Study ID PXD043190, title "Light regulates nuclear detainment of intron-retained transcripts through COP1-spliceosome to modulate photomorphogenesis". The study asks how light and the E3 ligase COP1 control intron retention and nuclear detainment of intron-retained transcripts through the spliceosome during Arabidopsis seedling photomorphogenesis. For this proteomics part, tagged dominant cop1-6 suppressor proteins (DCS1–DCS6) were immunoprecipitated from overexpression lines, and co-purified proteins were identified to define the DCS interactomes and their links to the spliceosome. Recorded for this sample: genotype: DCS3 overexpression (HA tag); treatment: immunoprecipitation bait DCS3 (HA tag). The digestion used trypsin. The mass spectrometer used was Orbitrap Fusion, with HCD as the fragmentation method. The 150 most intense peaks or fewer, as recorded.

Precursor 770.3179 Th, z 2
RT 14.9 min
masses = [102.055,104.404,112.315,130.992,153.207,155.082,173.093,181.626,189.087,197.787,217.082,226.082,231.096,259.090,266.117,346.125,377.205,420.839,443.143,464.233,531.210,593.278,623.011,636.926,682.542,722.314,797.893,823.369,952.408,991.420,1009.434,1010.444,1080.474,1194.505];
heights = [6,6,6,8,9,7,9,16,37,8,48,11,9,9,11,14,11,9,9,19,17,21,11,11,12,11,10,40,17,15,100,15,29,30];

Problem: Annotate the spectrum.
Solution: 1009.434 y9, 217.082 b2, 823.369 y7, 189.087 a2, 1194.505 y11, 1080.474 y10, 593.278 y5, 464.233 y4, 531.210 b5, 952.408 y8, 991.420 y9-H2O, 1010.444 y9 M+1, 346.125 b3, 722.314 y6, 377.205 y3, 443.143 b4-NH3, 259.090 int(EE), 231.096 int(ET), 102.055 immonium E

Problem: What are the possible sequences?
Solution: SEENAGETEESTEK
Match confidence: 0.99

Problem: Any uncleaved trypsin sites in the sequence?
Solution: None.